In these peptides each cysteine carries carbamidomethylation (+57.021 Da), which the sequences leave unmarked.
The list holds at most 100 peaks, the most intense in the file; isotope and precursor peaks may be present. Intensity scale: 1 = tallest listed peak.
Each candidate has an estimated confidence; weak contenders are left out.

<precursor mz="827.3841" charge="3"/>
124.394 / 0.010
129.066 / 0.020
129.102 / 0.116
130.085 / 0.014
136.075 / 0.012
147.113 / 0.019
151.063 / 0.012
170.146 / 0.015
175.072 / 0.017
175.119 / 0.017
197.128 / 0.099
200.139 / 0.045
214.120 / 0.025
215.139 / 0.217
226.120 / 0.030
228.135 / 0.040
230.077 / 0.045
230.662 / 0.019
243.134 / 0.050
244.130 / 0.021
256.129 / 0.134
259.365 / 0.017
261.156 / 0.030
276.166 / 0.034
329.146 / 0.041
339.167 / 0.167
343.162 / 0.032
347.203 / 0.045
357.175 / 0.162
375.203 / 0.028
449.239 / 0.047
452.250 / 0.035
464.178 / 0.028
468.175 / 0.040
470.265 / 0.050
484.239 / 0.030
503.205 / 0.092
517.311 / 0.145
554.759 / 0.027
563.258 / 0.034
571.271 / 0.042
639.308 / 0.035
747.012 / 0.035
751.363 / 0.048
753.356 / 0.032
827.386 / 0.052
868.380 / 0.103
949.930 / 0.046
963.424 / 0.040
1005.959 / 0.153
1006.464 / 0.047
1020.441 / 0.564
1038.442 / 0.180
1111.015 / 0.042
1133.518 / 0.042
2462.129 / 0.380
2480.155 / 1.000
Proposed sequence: EINILNKNEGDDEKDNYTNNK
Est. probability: 90%
Next best: -
PTMs: none
Elemental formula: C102H162N30O42
Theoretical neutral mass: 2479.1463 Da
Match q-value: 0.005
Measured neutral mass: 2479.130 Da
Fragment matches: {"147.113": "y1", "261.156": "y2", "375.203": "y3", "639.308": "y5", "753.356": "y6", "868.380": "y7", "563.258": "y9 2+", "1005.959": "y17 2+", "243.134": "b2", "357.175": "b3", "470.265": "b4", "129.102": "y1-H2O", "130.085": "y1-NH3", "244.130": "y2-NH3", "554.759": "y9-NH3 2+", "1111.015": "y19-NH3 2+", "339.167": "b3-H2O", "452.250": "b4-H2O", "215.139": "a2", "827.386": "p 3+", "2480.155": "p", "136.075": "Y immonium", "1006.464": "y17 2+ isotope"}

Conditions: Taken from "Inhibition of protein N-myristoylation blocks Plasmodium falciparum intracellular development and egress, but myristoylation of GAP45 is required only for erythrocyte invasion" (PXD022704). The biological source of the sample is Plasmodium falciparum 3D7. Experimental condition: strain: 3D7; material: schizont-stage parasites (saponin-lysed infected erythrocytes); treatment: vehicle (DMSO); time: 11 hours labelling, 34 to 45 hours post-invasion; medium: RPMI 1640 with Albumax II; extract: YnMyr-labelled proteins, neutravidin enriched. The protein sample was treated with trypsin for digestion. Which instrument? Q Exactive.